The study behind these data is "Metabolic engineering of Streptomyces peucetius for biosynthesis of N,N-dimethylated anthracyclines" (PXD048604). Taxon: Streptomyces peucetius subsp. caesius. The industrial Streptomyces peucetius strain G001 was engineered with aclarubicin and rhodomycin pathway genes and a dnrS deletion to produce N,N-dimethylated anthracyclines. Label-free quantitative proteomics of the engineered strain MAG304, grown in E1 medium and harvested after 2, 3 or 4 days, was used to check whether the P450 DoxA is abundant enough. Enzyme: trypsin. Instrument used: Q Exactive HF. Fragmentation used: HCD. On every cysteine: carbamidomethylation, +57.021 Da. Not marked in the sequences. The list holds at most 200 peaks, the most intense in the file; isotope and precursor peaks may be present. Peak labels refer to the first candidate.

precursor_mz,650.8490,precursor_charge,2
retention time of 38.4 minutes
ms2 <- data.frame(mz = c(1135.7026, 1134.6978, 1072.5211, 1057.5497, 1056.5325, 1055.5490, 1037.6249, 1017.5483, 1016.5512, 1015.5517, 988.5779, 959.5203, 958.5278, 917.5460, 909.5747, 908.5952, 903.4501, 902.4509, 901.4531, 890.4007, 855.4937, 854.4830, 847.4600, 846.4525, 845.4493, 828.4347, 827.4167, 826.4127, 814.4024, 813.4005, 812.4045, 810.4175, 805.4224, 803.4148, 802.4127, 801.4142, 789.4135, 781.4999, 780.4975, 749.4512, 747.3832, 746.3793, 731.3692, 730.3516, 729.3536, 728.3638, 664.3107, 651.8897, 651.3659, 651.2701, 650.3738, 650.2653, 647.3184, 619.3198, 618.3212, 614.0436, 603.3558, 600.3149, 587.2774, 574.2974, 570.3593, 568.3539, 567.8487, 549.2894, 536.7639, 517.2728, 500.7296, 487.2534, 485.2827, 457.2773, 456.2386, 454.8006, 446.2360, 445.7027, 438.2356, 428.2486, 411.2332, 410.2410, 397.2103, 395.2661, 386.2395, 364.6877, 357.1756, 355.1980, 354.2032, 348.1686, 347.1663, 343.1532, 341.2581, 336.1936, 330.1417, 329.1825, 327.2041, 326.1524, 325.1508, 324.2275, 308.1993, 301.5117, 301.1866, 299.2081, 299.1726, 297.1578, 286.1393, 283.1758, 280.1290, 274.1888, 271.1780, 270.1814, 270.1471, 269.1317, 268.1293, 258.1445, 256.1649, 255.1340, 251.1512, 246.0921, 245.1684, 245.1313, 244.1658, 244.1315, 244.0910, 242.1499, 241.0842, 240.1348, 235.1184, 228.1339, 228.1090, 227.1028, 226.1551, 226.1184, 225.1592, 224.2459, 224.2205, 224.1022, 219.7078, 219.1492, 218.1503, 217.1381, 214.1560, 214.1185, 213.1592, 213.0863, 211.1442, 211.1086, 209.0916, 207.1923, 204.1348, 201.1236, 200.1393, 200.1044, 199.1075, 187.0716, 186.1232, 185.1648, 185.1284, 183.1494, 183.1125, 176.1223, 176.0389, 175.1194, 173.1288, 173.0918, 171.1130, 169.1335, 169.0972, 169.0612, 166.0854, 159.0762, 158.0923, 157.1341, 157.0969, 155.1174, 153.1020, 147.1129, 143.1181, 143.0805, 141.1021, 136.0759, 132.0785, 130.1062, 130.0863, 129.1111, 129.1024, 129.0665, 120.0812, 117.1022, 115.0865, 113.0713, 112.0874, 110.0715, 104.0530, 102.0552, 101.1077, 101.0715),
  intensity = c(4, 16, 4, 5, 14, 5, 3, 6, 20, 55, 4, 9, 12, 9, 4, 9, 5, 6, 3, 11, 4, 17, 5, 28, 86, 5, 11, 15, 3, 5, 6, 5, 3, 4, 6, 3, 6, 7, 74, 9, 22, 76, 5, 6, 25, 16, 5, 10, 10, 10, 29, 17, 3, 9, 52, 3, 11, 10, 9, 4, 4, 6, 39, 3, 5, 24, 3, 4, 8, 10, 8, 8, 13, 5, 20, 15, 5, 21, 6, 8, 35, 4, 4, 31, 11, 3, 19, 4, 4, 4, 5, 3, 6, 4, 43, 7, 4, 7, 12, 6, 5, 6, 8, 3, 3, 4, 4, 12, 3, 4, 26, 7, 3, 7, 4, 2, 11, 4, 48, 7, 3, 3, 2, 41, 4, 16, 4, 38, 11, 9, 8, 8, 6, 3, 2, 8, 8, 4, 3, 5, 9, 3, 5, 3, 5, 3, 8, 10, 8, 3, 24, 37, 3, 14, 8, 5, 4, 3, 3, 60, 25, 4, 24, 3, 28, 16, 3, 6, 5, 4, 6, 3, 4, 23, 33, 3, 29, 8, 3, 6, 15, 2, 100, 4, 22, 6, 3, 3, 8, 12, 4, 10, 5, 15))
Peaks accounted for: 175.1194: y1 +R | 347.1663: y3 +GD | 446.2360: y4 +V | 517.2728: y5 +A | 618.3212: y6 +T | 746.3793: y7 +Q | 845.4493: y8 +V | 958.5278: y9 +L | 1015.5517: y10 +G | 187.0716: b2 +EG | 286.1393: b3 +V | 158.0923: y1-NH3 | 330.1417: y3-NH3 | 600.3149: y6-H2O | 728.3638: y7-H2O | 729.3536: y7-NH3 | 364.6877: y7-H2O²⁺ | 169.0612: b2-H2O | 268.1293: b3-H2O | 325.1508: b4-H2O | 438.2356: b5-H2O | 102.0552: a1 | 159.0762: a2 | 258.1445: a3 | 214.1185: GVG internal | 228.1339: AVG internal | 270.1814: VGL internal | 327.2041: GVGL internal | 329.1825: VQT internal | 101.0715: Q immonium | 112.0874: R-NH3 immonium | 176.1223: y1+i | 269.1317: b3-H2O+i | 326.1524: b4-H2O+i | 348.1686: y3+i | 619.3198: y6+i | 730.3516: y7-NH3+i | 747.3832: y7+i | 846.4525: y8+i | 847.4600: y8+2i | 1016.5512: y10+i | 1017.5483: y10+2i
Leading candidate: EGVGLVQTAVGDR
Certainty: 99%
Close rivals: -
Modifications: none
Mass error: +4.0 ppm
Intensity explained: 35%